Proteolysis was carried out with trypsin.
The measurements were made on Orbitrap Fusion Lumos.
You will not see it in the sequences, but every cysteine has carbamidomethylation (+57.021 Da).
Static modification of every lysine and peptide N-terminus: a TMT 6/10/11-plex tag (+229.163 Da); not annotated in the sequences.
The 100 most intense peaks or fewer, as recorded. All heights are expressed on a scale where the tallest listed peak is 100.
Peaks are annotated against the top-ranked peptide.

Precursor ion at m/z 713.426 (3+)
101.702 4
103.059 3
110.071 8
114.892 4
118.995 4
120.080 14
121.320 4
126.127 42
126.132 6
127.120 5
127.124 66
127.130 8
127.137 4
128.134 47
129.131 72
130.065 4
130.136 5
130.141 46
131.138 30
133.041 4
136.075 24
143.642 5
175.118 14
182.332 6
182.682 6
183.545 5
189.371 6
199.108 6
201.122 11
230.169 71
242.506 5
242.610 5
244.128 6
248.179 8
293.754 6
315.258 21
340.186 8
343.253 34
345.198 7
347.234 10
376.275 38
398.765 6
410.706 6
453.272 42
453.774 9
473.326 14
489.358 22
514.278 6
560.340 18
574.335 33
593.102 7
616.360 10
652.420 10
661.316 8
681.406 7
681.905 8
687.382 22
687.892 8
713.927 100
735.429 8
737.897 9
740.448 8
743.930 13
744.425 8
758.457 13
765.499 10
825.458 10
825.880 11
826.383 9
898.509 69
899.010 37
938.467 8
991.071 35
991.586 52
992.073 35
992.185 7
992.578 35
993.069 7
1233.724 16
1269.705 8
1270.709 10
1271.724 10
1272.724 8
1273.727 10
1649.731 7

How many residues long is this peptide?
14 residues in total.

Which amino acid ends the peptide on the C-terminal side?
The residue is lysine (K).

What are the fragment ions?
- y1 +K, 376.275
- y2 +L, 489.358
- y3 +Y, 652.420
- y4 +L, 765.499
- y8, 1233.724
- y13++, 898.509
- b1 +L, 343.253
- b4++ +PPR, 347.234
- b6++ +PD, 453.272
- b8++ +LE, 574.335
- b10++ +PE, 687.382
- b11++ +L, 743.930
- b12++ +Y, 825.458
- a1, 315.258
- LEP internal, 340.186
- imm Y, 136.075
- intact tag, 230.169
- reporter, 126.127
- reporter, 126.132
- reporter, 127.120
- reporter, 127.124
- reporter, 127.130
- reporter, 127.137
- reporter, 128.134
- reporter, 129.131
- reporter, 130.136
- reporter, 130.141
- reporter, 131.138
- b6++ iso1, 453.774
- b11++ iso1, 744.425
- y13++ iso1, 899.010

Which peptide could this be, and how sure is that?
LPPRPDLEPELYLK
Match confidence: confident

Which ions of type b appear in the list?
b1, b4, b6, b8, b10, b11 and b12.

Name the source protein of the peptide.
Ig-like domain-containing protein (TAPBP, A0ABI8ACS0), residues 54 to 67.

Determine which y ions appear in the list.
y1, y2, y3, y4, y8 and y13.